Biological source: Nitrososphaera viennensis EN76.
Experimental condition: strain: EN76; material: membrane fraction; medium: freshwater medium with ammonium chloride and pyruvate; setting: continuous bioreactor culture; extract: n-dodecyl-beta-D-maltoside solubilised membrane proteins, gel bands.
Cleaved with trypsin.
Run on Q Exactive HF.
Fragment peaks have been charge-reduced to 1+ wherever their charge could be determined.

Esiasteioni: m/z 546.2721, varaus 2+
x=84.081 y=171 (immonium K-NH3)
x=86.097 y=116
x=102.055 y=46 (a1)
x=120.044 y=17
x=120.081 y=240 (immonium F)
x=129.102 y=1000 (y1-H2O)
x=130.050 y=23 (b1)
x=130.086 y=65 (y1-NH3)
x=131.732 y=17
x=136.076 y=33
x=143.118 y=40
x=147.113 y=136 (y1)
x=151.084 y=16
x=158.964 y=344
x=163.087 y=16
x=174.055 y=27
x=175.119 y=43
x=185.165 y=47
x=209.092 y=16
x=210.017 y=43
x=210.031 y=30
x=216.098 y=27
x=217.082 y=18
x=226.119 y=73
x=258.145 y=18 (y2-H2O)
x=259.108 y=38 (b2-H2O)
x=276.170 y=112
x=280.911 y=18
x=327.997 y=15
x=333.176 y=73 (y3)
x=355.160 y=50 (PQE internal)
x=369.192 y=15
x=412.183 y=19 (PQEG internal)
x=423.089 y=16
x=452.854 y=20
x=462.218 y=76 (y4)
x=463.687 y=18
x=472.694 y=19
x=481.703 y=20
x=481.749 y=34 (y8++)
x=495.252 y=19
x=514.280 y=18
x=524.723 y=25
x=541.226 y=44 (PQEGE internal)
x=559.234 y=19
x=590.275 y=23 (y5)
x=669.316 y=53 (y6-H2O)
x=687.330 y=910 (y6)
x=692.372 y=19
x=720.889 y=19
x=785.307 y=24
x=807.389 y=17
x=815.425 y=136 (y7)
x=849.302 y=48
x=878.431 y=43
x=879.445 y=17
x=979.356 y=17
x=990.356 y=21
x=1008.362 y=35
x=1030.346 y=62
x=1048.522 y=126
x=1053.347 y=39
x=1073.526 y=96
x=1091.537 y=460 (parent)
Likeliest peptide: (ac)-SFKPQEGEK
Assignment confidence: 99%
Next best: n/a
PTMs: acetylation on the N-terminus
Chemical formula: C48H74N12O17
Calculated monoisotopic mass: 1090.5295 Da
Source protein: GRAM domain-containing protein (NVIE_1383, A0A060HQZ5)
Residues: 2-10
Protein's organism: Nitrososphaera viennensis
Order taken from the database: G7-E8